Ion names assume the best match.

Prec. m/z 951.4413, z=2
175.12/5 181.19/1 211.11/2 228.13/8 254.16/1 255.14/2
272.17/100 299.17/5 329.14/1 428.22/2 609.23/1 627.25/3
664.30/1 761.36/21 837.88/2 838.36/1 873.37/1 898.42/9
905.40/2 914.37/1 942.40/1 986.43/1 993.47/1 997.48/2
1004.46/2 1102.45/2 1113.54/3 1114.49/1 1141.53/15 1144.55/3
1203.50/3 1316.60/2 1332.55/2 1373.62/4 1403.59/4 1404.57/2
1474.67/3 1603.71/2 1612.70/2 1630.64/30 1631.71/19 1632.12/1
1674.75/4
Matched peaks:
- 175.12: y1
- 211.11: b2-NH3
- 228.13: b2
- 254.16: y2-H2O
- 255.14: y2-NH3
- 272.17: y2
- 299.17: b3
- 329.14: internal QAE
- 428.22: b4
- 761.36: y6
- 837.88: y15 2+
- 898.42: y7
- 905.40: b9
- 997.48: y8
- 1004.46: b10
- 1113.54: a11
- 1141.53: b11
- 1144.55: y9
- 1316.60: y11
- 1373.62: y12
- 1474.67: y13
- 1603.71: y14
- 1612.70: b15-H2O
- 1674.75: y15
Top hit: VQAETGGDFVHPYNDPR
Certainty: confident, 99%
Formula: C83H120N24O28; Intensity explained: 73%; Bond coverage: 11 of 16; Source protein: beta-hydroxyaspartate dehydratase (bhcB, A1B8Z2); Position in protein: 136-152; Observed mass: 1900.868 Da

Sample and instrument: Species of origin: Paracoccus denitrificans SD1. Conditions of this sample: material: cells. Digest: trypsin. MS instrument: Orbitrap Exploris 480 | fragmentation: HCD.